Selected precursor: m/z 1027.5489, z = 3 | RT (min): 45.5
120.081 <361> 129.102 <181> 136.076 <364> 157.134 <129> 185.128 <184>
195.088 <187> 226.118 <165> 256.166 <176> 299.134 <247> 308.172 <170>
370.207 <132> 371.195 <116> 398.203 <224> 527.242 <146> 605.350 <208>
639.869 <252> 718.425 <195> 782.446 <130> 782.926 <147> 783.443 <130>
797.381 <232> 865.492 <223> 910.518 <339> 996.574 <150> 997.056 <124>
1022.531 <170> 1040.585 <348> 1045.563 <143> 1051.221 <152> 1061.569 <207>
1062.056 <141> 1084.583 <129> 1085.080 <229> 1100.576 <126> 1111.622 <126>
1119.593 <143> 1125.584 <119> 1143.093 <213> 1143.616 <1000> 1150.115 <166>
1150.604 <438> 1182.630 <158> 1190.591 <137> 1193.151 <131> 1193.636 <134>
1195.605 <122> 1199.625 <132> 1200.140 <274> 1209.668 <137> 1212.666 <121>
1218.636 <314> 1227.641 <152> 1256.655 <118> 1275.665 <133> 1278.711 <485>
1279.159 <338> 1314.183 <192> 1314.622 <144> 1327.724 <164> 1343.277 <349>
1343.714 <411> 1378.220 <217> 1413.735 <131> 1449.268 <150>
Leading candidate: ALAAGADLVMLGGLLAGTEESPGKVVHYQGR (confidence 60%)
Precursor neutral mass: 3079.625 Da
Peak labels:
1227.641: y11
1084.583: y21++
1150.115: y22++ +M
1199.625: y23++ +V
185.128: b2 +AL
256.166: b3 +A
782.446: b9
1209.668: y11-H2O
157.134: a2
136.076: Imm-Y
783.443: b9 13C
1085.080: y21++ 13C

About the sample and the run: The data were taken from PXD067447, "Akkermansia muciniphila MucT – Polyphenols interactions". The material is from Akkermansia muciniphila ATCC BAA-835. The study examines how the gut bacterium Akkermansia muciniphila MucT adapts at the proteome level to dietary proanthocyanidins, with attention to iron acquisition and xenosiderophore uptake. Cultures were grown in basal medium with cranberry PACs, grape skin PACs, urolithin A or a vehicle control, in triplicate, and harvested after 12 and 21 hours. Sample details: strain: MucT (ATCC BAA-835); material: cells; medium: basal medium; treatment: vehicle control; time: 12 h. The enzyme used for digestion was trypsin. The fragmentation method was HCD, and the measurements were made on Orbitrap Exploris 480.